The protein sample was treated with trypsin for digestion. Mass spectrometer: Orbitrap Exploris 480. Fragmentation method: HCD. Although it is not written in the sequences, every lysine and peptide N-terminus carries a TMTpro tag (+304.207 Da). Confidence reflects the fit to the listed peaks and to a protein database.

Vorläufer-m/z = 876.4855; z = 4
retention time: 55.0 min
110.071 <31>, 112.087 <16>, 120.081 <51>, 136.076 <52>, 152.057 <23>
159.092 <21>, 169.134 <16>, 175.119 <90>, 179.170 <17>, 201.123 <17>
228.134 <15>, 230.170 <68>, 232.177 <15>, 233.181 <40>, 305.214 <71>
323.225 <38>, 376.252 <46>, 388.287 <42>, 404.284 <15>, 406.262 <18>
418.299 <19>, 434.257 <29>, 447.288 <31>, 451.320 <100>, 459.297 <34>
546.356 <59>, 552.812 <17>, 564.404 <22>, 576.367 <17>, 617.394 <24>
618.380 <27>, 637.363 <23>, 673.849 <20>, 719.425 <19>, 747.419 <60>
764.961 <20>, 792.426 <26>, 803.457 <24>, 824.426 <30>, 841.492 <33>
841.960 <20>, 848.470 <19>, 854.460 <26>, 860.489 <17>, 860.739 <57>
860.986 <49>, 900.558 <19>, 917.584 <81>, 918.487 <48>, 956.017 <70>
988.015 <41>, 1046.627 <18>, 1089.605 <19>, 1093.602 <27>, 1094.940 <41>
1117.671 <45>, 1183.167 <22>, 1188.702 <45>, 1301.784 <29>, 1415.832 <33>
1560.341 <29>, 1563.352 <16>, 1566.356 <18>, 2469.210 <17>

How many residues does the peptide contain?
The peptide has 28 residues.

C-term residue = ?
Arginine (R).

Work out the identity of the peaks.
112.087 [immonium R-NH3], 175.119 [y1], 228.134 [VAG internal], 305.214 [whole tag], 376.252 [b1], 447.288 [b2], 459.297 [y5 2+], 546.356 [b3], 617.394 [b4], 764.961 [y11 2+], 803.457 [b6], 824.426 [b14 2+], 860.489 [prec-CH4SO 4+], 860.739 [prec-CH4SO 4+ iso1], 860.986 [prec-CH4SO 4+ iso2], 900.558 [y5-NH3], 917.584 [y5], 918.487 [b7], 988.015 [b17 2+], 1046.627 [y6], 1117.671 [y7], 1188.702 [y8], 1301.784 [y9], 1415.832 [y10]

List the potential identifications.
AAVAGEDGRM(+15.99)IAGQVLDINLAAEPKVNR (90%); or AAVAGEDGRMIASQVVDINLAAEPKVNR (5%)
The evidence is split between these peptides.

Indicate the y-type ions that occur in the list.
y1, y5, y6, y7, y8, y9, y10 and y11.

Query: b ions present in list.
b1, b2, b3, b4, b6, b7, b14 and b17.